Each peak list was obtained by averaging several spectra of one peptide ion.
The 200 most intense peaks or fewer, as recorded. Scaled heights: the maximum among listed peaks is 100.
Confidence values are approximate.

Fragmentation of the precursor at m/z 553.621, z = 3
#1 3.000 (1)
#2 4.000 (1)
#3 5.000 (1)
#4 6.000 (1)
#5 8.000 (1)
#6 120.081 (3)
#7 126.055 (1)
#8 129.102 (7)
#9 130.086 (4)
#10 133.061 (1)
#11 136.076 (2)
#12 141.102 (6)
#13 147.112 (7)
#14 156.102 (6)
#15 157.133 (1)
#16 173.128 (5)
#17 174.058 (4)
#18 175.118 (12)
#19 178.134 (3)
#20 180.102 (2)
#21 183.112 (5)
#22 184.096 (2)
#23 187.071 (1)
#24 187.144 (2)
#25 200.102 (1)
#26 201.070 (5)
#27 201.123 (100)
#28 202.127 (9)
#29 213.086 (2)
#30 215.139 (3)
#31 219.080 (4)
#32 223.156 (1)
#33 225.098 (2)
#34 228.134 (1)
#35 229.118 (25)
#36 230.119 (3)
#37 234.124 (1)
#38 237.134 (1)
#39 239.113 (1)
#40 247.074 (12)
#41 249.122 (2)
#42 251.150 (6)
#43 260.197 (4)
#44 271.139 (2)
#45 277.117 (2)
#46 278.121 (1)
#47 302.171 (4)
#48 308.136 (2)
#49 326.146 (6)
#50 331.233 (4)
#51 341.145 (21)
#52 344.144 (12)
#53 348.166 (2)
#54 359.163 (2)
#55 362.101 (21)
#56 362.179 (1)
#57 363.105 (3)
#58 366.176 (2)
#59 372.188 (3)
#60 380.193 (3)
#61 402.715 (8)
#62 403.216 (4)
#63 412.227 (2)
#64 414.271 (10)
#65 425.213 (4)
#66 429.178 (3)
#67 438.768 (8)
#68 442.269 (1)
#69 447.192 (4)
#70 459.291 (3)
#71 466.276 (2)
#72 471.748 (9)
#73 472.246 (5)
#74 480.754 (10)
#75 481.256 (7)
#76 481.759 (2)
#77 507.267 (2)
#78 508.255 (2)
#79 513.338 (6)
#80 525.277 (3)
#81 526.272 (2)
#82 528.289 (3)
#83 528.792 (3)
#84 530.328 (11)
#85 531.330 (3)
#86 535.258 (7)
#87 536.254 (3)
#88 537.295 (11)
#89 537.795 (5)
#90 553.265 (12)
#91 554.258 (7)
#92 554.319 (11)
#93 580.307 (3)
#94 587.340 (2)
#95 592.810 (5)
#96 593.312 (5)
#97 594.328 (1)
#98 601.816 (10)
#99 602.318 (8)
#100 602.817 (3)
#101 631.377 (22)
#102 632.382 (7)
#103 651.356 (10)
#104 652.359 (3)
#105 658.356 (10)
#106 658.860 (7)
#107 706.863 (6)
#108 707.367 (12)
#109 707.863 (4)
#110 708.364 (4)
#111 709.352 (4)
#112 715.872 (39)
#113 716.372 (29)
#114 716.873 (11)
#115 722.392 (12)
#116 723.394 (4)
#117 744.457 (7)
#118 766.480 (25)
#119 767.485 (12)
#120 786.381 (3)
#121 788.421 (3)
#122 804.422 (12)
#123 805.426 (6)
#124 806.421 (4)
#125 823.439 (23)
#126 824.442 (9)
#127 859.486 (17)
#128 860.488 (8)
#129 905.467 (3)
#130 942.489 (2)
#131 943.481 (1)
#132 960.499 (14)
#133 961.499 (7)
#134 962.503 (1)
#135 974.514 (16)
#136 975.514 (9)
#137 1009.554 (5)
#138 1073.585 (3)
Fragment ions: Y immonium (136.076), y1 (175.118), a2 (201.123), a2 iso1 (202.127), int. LH-CO (223.156), b2 (229.118), b2 iso1 (230.119), int. HT (239.113), int. LH (251.150), b3 (344.144), int. ELH-H2O (362.179), int. ELH (380.193), y7 2+ (412.227), y3 (466.276), y8-H2O 2+ (471.748), y8-H2O 2+ iso1 (472.246), y8 2+ (480.754), y8 2+ iso1 (481.256), y8 2+ iso2 (481.759), y9-H2O 2+ (528.289), y9-H2O 2+ iso1 (528.792), y9 2+ (537.295), y9 2+ iso1 (537.795), y10-H2O 2+ (592.810), y10-H2O 2+ iso1 (593.312), y10 2+ (601.816), y10 2+ iso1 (602.318), y10 2+ iso2 (602.817), y5 (651.356), y5 iso1 (652.359), y11 2+ (658.356), y11 2+ iso1 (658.860), y12-H2O 2+ (706.863), y12 2+ (715.872), y12 2+ iso1 (716.372), y12 2+ iso2 (716.873), y6 (722.392), y6 iso1 (723.394), y7 (823.439), y7 iso1 (824.442), y8-H2O (942.489), y8-NH3 (943.481), y8 (960.499), y8 iso1 (961.499), y8 iso2 (962.503), y9 (1073.585)
Proposed sequence: DIDIELHTAGQYKR (confident)
PTMs: none
Calculated monoisotopic mass: 1657.8424 Da
Explained intensity: 49%
Taxon: Escherichia coli
Order taken from the database: D1-I2, G10-Q11, Y12-K13

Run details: Species of origin: Escherichia coli. Fragmented by HCD.